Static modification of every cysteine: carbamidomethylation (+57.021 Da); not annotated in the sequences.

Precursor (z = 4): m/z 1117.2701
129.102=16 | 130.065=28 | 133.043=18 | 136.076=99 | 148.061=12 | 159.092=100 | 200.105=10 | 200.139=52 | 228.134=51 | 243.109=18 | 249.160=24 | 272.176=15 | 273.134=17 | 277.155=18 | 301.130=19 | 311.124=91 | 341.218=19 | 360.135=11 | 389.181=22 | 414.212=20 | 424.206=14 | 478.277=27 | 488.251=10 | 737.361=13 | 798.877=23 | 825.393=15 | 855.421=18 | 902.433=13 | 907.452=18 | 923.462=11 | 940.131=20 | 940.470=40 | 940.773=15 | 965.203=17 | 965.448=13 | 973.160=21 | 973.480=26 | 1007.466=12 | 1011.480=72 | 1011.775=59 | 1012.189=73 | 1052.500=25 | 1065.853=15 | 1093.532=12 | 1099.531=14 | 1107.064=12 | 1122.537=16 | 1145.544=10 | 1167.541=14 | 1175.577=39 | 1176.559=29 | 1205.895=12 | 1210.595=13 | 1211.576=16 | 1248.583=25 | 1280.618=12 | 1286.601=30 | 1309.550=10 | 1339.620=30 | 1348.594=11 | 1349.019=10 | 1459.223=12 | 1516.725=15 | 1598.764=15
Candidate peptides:
1) NIIHGSDSVESAEKEIGLWFHPEELVDYTSCAQNWIYE	confident, 99%
Modifications: only the fixed ones
Error: +0.6 ppm
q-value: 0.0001
From protein: Nucleoside diphosphate kinase A (NME1, P15531)
Taxon: Homo sapiens
Measured neutral mass: 4465.051 Da
Order not shown by the fragments: N1-I2, G5-D7, S8-V9, S11-E13, K14-E15, G17-L18, W19-H21, P22-E24, S30-W35
Peak assignments:
159.092 W immonium
136.076 Y immonium
311.124 y(2)
1011.480 b(27)³⁺
200.139 a(2)
228.134 b(2)
940.470 b(18)²⁺
1175.577 b(21)²⁺
1339.620 b(13)
478.277 b(4)
1052.500 b(10)
249.160 int. IY-CO
798.877 b(15)²⁺
973.160 b(26)³⁺
414.212 int. NWI
940.131 b(25)³⁺
341.218 b(3)
301.130 int. NW
855.421 b(16)²⁺
133.043 C(cam) immonium
243.109 int. QN
277.155 int. IY
273.134 int. NW-CO
1065.853 b(28)³⁺
1516.725 b(27)²⁺
1099.531 b(29)³⁺
424.206 y(3)
902.433 b(24)³⁺
737.361 b(7)
1459.223 b(26)²⁺
148.061 y(1)
923.462 b(9)
360.135 int. CAQ
200.105 int. AQ

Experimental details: The sample was taken from Homo sapiens. The study describes a substrate-bound membranous 'footprint of death' (FOOD) left by retracting apoptotic cells, which vesicularises into large extracellular vesicles. Label-free proteomics compared proteins in FOOD enriched in situ from A431 cells after apoptosis induction with proteins in apoptotic cells. Each sample was separated by gel electrophoresis into 10 bands analysed separately. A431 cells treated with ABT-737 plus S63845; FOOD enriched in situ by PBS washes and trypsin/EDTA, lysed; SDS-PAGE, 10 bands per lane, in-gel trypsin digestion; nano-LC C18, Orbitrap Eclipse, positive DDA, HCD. The sample: strain: A431; treatment: BH3-mimetic cocktail (ABT-737 plus S63845); dose: 2.5 µM ABT-737, 0.5 µM S63845. Proteins were subjected to digestion with trypsin. The measurements used Orbitrap Eclipse as the mass spectrometer and HCD for fragmentation.